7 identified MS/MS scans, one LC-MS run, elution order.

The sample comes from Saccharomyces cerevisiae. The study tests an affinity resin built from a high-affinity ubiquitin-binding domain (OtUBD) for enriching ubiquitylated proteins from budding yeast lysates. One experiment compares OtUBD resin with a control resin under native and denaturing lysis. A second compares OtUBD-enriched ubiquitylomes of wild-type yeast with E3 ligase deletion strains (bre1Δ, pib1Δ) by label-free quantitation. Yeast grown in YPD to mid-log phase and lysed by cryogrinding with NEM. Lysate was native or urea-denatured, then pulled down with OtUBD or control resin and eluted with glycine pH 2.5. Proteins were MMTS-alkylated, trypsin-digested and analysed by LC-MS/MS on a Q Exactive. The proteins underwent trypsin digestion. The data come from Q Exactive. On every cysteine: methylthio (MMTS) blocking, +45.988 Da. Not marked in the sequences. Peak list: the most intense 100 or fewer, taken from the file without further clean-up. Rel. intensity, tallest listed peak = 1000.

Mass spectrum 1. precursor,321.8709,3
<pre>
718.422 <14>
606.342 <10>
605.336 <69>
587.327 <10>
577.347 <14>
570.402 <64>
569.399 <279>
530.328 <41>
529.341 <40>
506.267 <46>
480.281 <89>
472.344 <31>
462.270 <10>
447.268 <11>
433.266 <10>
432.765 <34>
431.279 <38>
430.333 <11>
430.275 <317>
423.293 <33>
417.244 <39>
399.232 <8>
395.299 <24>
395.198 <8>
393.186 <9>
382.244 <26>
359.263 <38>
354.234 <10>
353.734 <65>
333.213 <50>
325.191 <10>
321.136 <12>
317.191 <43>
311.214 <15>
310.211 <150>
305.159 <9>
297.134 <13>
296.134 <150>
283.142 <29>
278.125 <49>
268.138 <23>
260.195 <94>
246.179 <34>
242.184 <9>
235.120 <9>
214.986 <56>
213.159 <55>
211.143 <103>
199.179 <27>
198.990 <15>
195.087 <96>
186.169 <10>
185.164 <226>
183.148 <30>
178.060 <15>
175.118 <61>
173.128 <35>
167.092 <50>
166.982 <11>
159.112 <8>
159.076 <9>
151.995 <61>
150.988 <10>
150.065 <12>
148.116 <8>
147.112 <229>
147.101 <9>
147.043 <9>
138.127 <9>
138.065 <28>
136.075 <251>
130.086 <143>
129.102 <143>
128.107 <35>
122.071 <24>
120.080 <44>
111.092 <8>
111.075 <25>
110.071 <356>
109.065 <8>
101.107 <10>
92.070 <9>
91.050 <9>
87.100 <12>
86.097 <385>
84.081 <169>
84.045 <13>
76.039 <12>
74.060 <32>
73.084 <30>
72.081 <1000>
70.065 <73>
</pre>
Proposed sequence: VTGHPLVLK - 0.99
Share of listed intensity explained: 73%
Peak annotations: 70.065 (immonium P), 72.081 (immonium V), 73.084 (immonium V M+1), 74.060 (y1 2+), 84.081 (immonium K-NH3), 86.097 (immonium L/I), 87.100 (immonium L/I M+1), 101.107 (immonium K), 110.071 (immonium H), 111.075 (immonium H M+1), 129.102 (y1-H2O), 130.086 (y1-NH3), 147.112 (y1), 148.116 (y1 M+1), 159.076 (int. TG), 167.092 (int. GH-CO), 173.128 (a2), 183.148 (int. PL-CO), 185.164 (int. LV-CO), 186.169 (int. LV-CO M+1), 195.087 (int. GH), 211.143 (int. PL), 213.159 (int. LV), 235.120 (int. HP), 242.184 (y2-H2O), 260.195 (y2), 278.125 (int. TGH-H2O), 296.134 (int. TGH), 310.211 (int. PLV), 311.214 (int. PLV M+1), 353.734 (y6 2+), 354.234 (y6 2+ M+1), 359.263 (y3), 382.244 (y7 2+), 393.186 (int. TGHP), 395.198 (b4), 423.293 (int. PLVL), 432.765 (y8 2+), 433.266 (y8 2+ M+1), 447.268 (int. HPLV), 472.344 (y4), 569.399 (y5), 570.402 (y5 M+1), 577.347 (a6), 587.327 (b6-H2O), 605.336 (b6), 606.342 (b6 M+1)

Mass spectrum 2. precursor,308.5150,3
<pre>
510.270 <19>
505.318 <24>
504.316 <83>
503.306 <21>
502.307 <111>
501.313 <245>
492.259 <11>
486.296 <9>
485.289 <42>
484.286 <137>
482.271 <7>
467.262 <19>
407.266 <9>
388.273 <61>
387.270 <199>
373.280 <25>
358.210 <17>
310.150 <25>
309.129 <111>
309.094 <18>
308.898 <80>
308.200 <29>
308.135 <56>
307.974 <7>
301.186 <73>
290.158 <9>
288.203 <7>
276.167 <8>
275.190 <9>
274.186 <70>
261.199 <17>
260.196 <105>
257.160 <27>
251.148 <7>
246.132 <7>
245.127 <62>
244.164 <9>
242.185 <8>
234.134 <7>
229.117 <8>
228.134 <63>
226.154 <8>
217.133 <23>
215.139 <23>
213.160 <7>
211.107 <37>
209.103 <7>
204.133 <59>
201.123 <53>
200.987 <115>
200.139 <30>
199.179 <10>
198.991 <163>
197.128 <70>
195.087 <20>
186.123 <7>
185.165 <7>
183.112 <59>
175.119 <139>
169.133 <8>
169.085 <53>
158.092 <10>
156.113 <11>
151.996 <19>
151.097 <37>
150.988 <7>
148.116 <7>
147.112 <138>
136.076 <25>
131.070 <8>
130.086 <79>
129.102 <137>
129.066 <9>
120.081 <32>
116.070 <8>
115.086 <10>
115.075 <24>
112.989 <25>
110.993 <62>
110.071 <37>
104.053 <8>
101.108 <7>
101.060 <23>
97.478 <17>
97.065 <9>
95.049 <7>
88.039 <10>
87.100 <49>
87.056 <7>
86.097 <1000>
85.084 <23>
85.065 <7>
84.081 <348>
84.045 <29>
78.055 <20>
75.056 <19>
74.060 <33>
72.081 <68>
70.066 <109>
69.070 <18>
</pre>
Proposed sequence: TAHLSIPGK - 0.98
Share of listed intensity explained: 44%
Peak annotations: 70.066 (immonium P), 74.060 (y1 2+), 84.081 (immonium K-NH3), 85.084 (immonium K-NH3 M+1), 86.097 (immonium L/I), 87.100 (immonium L/I M+1), 101.108 (immonium K), 110.071 (immonium H), 129.102 (y1-H2O), 130.086 (y1-NH3), 147.112 (y1), 148.116 (y1 M+1), 151.097 (y3 2+), 183.112 (int. LS-H2O), 186.123 (y2-H2O), 201.123 (int. LS), 204.133 (y2), 209.103 (int. AH), 251.148 (int. HL), 301.186 (y3), 310.150 (b3), 482.271 (a5), 492.259 (b5-H2O), 510.270 (b5)

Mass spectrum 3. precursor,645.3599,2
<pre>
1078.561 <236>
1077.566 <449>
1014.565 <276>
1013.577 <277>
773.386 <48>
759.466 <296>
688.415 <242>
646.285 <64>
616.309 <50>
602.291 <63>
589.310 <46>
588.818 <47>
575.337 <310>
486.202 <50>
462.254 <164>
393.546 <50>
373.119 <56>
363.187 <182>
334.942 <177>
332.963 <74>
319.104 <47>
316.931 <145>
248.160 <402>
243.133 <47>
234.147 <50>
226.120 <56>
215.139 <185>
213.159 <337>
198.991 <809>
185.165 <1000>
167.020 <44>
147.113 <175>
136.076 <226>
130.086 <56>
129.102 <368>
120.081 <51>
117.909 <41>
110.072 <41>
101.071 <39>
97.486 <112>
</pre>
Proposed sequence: IVGNM(ox)AILVDTK - 0.99
Share of listed intensity explained: 59%
Peak annotations: 129.102 (y1-H2O), 130.086 (y1-NH3), 147.113 (y1), 185.165 (a2), 213.159 (b2), 248.160 (y2), 319.104 (int. GNM(ox)), 363.187 (y3), 462.254 (y4), 575.337 (y5), 588.818 (y11 2+), 602.291 (b6), 688.415 (y6), 759.466 (y7), 1077.566 (y10), 1078.561 (y10 M+1)

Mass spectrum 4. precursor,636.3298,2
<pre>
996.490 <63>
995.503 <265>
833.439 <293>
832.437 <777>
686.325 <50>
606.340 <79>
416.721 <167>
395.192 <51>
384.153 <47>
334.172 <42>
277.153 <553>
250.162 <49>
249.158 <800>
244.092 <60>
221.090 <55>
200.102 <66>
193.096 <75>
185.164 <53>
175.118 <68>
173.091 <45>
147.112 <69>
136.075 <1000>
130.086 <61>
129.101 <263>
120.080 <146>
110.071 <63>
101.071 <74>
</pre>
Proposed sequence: YLYPESTSALK - 0.90
Share of listed intensity explained: 82%
Peak annotations: 129.101 (y1-H2O), 130.086 (y1-NH3), 136.075 (immonium Y), 147.112 (y1), 249.158 (a2), 250.162 (a2 M+1), 277.153 (b2), 416.721 (y8 2+), 606.340 (y6), 832.437 (y8), 833.439 (y8 M+1), 995.503 (y9)

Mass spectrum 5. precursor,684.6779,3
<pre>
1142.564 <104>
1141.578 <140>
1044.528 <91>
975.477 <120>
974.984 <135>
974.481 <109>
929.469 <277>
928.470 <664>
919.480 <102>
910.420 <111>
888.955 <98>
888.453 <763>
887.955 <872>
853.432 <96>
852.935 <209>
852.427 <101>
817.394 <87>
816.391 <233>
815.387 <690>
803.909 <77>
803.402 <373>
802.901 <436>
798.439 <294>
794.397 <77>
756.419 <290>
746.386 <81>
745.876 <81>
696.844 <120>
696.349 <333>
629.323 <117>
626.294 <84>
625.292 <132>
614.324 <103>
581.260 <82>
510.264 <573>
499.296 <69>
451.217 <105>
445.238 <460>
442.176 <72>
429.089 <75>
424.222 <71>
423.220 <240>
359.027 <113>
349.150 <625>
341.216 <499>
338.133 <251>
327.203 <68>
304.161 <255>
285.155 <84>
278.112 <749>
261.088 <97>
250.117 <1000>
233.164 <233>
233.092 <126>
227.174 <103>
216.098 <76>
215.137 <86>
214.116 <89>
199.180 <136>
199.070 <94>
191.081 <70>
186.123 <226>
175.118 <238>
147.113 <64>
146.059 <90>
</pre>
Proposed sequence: NYAVNVPLRDGIDDATYR - 0.99
Share of listed intensity explained: 50%
Peak annotations: 175.118 (y1), 186.123 (int. VN-CO), 214.116 (int. VN), 250.117 (a2), 261.088 (b2-NH3), 278.112 (b2), 285.155 (int. AVN), 349.150 (b3), 510.264 (y4), 625.292 (y5), 626.294 (y5 M+1), 696.349 (y12 2+), 696.844 (y12 2+ M+1), 745.876 (y13 2+), 794.397 (y14-NH3 2+), 802.901 (y14 2+), 803.402 (y14 2+ M+1), 803.909 (y14 2+ M+2), 852.427 (y15 2+), 887.955 (y16 2+), 888.453 (y16 2+ M+1), 888.955 (y16 2+ M+2), 910.420 (y8)

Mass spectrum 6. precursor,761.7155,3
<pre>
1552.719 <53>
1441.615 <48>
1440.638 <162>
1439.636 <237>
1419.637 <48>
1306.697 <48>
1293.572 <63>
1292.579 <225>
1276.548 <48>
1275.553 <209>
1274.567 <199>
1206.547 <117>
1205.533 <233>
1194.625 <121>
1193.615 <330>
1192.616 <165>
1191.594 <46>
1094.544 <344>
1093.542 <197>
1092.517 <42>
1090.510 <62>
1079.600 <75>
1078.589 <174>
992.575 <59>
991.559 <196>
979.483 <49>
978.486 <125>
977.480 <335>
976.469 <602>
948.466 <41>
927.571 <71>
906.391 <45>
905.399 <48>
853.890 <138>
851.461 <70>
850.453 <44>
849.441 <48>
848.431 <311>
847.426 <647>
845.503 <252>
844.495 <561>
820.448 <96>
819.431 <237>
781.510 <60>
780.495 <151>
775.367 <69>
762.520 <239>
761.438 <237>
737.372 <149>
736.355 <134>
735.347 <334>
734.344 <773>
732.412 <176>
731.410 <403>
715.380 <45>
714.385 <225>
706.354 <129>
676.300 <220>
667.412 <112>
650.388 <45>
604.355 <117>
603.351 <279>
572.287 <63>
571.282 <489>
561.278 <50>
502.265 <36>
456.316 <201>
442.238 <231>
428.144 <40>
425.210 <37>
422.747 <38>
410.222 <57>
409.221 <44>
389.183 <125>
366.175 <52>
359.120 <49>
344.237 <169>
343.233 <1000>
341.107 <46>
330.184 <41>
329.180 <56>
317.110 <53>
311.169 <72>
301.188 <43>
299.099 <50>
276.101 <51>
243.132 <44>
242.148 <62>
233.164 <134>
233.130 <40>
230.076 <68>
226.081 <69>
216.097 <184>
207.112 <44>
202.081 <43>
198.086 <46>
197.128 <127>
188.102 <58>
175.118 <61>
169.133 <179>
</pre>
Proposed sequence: RGIDEYLENDSFLQM(ox)IPVK - 0.99
Share of listed intensity explained: 75%
Peak annotations: 169.133 (int. PV-CO), 197.128 (int. PV), 202.081 (int. ND-CO), 230.076 (int. ND), 242.148 (int. LQ), 243.132 (int. LE), 276.101 (int. QM(ox)), 299.099 (int. NDS-H2O), 317.110 (int. NDS), 341.107 (int. END-H2O), 343.233 (y3), 344.237 (y3 M+1), 359.120 (int. END), 389.183 (int. LQM(ox)), 422.747 (y7 2+), 425.210 (b4-NH3), 442.238 (b4), 456.316 (y4), 502.265 (int. LQM(ox)I), 571.282 (b5), 572.287 (b5 M+1), 603.351 (y5), 604.355 (y5 M+1), 667.412 (y6-CH4SO), 706.354 (a6), 714.385 (y6-NH3), 731.410 (y6), 732.412 (y6 M+1), 734.344 (b6), 735.347 (b6 M+1), 736.355 (b6 M+2), 780.495 (y7-CH4SO), 819.431 (a7), 844.495 (y7), 845.503 (y7 M+1), 847.426 (b7), 848.431 (b7 M+1), 849.441 (b7 M+2), 905.399 (b15-H2O 2+), 976.469 (b8), 977.480 (b8 M+1), 978.486 (b8 M+2), 979.483 (b8 M+3), 991.559 (y8), 1078.589 (y9), 1079.600 (y9 M+1), 1090.510 (b9), 1193.615 (y10), 1194.625 (y10 M+1), 1205.533 (b10), 1274.567 (b11-H2O), 1275.553 (b11-NH3), 1276.548 (b11-NH3 M+1), 1292.579 (b11), 1293.572 (b11 M+1), 1439.636 (b12), 1440.638 (b12 M+1), 1552.719 (b13)

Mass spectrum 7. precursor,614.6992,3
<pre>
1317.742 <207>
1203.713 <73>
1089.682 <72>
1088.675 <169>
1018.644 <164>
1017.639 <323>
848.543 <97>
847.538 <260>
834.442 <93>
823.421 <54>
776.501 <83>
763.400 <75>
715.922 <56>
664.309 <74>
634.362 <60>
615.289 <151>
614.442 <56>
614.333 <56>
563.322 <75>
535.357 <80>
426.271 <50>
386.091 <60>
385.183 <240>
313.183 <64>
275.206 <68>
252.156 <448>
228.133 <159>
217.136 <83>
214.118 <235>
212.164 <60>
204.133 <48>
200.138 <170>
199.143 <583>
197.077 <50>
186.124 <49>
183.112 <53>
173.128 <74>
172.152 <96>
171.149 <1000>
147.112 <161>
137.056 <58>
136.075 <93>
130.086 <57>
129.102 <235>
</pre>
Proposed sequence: VVVNLNDAGLALQLFKK - 0.99
Share of listed intensity explained: 70%
Peak annotations: 129.102 (y1-H2O), 130.086 (y1-NH3), 147.112 (y1), 171.149 (a2), 172.152 (a2 M+1), 186.124 (int. VN-CO), 199.143 (b2), 200.138 (int. NL-CO), 214.118 (int. VN), 228.133 (int. NL), 275.206 (y2), 313.183 (int. VVN), 426.271 (int. VVNL), 535.357 (y4), 715.922 (y13 2+), 776.501 (y6), 847.538 (y7), 848.543 (y7 M+1), 1017.639 (y9), 1018.644 (y9 M+1), 1088.675 (y10), 1089.682 (y10 M+1), 1203.713 (y11), 1317.742 (y12)